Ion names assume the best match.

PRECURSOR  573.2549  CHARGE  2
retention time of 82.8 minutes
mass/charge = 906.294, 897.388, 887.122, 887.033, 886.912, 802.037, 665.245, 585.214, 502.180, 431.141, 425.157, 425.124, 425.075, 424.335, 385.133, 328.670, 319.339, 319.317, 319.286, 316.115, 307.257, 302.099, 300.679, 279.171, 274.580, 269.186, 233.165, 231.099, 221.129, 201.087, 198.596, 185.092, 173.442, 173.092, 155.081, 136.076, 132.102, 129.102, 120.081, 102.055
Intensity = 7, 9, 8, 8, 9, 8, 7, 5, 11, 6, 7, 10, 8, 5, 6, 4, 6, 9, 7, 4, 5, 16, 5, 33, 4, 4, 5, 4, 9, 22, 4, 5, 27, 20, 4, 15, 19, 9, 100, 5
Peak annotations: 132.102 -> y1, 279.171 -> y2, 201.087 -> b2, 316.115 -> b3, 431.141 -> b4, 502.180 -> b5, 665.245 -> b6, 173.092 -> a2, 302.099 -> internal-DDA, 102.055 -> imm. E, 120.081 -> imm. F, 136.076 -> imm. Y
Putative IDs: {"AEDDAYTTFI": "secure, 99%"}
Modified residues: none | Molecular formula: C51H72N10O20 | Calculated mass: 1144.4924 Da | Precursor error: +2.5 ppm | Cleavages seen: 7 of 9 | From protein: Nucleus accumbens-associated protein 1 (NACC1, Q96RE7) | Location: 484-493 | Species: Homo sapiens | Measured neutral mass: 1144.495 Da | Order taken from the database: A1-E2

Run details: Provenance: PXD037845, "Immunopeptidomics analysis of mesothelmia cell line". Derived from Homo sapiens. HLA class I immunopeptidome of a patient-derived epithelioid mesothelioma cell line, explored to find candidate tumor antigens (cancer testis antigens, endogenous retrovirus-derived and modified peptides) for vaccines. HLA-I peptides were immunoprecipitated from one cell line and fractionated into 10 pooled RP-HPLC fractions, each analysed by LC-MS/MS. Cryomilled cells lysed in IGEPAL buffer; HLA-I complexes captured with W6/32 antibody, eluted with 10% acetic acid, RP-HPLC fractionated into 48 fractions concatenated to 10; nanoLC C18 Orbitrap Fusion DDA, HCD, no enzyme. Undigested sample; no protease applied. The experiment used Orbitrap Fusion as its mass spectrometer.